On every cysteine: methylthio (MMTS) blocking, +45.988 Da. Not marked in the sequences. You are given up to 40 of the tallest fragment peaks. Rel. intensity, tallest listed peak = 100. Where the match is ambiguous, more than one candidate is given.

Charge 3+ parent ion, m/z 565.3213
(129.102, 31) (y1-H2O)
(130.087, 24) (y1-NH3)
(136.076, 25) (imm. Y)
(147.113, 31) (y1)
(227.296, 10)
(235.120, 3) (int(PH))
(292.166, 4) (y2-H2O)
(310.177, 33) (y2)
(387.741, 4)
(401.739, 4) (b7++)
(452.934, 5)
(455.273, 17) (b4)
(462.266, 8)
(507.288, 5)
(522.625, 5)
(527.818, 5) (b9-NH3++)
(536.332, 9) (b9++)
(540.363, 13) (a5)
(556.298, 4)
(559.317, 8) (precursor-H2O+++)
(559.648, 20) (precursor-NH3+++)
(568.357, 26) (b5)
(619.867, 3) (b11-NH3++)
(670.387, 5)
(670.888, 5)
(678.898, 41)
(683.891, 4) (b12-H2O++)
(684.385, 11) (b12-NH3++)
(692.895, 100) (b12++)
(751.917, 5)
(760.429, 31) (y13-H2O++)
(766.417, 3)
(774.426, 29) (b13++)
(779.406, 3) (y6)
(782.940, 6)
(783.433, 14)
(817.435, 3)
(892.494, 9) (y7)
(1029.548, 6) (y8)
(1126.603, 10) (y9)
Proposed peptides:
1) RIQGIPHLRPSEYK [very strong]
Modified residues: none | Bond coverage: 8 of 13 | Neutral mass: 1692.942 Da | Order not fixed by the main ion series: R1-G4, P10-E12

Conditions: Species of origin: Arabidopsis thaliana. The study tests whether the nine ATG8 isoforms of Arabidopsis thaliana have specialised functions, using a nonuple atg8 mutant complemented with single isoforms. Proximity labelling proteomics (TurboID fused to ATG8A or ATG8H, with TurboID alone as control) in seedlings under nitrogen starvation or control medium identifies isoform-specific interactors. Conditions of this sample: strain: Col-0; material: seedlings, 7-day-old; extract: streptavidin pull-down of biotinylated proteins, on-bead trypsin digest. The enzyme used for digestion was trypsin. The measurements used Orbitrap Exploris 480 as the mass spectrometer and HCD for fragmentation.